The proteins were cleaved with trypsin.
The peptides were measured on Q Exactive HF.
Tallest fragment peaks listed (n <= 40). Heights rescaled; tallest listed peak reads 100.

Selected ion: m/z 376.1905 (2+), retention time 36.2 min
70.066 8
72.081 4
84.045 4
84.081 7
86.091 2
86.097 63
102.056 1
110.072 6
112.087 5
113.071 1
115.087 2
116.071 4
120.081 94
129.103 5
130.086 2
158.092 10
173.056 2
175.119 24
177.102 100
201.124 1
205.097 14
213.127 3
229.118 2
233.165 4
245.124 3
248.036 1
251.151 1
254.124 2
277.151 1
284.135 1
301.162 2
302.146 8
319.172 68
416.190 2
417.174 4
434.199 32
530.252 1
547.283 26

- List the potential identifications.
  GFLDGSR, 90%

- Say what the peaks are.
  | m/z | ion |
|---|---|
| 86.097 | imm. L/I |
| 112.087 | imm. R-NH3 |
| 120.081 | imm. F |
| 158.092 | y1-NH3 |
| 173.056 | DG internal |
| 175.119 | y1 |
| 177.102 | a2 |
| 201.124 | LD-CO internal |
| 205.097 | b2 |
| 229.118 | LD internal |
| 245.124 | y2-NH3 |
| 301.162 | y3-H2O |
| 302.146 | y3-NH3 |
| 319.172 | y3 |
| 416.190 | y4-H2O |
| 417.174 | y4-NH3 |
| 434.199 | y4 |
| 530.252 | y5-NH3 |
| 547.283 | y5 |